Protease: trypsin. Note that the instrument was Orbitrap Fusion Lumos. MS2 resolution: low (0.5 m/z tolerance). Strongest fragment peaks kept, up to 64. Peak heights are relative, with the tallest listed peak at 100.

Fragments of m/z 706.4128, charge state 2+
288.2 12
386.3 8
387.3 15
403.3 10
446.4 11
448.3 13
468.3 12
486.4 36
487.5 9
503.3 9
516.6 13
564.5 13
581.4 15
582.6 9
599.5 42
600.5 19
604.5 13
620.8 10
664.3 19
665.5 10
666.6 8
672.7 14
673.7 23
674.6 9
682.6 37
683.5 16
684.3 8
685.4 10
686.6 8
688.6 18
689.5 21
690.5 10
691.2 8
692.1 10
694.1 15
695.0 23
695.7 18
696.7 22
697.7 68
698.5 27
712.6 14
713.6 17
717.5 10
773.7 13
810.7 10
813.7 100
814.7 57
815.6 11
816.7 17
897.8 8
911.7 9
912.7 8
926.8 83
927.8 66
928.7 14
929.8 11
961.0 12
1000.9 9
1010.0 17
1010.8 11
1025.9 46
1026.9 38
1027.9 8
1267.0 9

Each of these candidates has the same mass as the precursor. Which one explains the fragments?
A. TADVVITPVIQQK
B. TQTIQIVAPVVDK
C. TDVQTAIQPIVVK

TADVVITPVIQQK, choice A. Ion matches (b and y): 12 for A, 1 for B and 1 for C.

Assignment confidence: 99%
Matched peaks: {"y3": 403.3, "y4": 516.6, "y6": 712.6, "y7": 813.7, "y8": 926.8, "y9": 1025.9, "y11++": 620.8, "b3": 288.2, "b4": 387.3, "b5": 486.4, "b6": 599.5, "b5-H2O": 468.3, "b7-H2O": 682.6, "precursor-H2O++": 697.7, "b5 iso1": 487.5, "b6 iso1": 600.5, "b7-H2O iso1": 683.5, "y7 iso1": 814.7, "y9 iso1": 1026.9}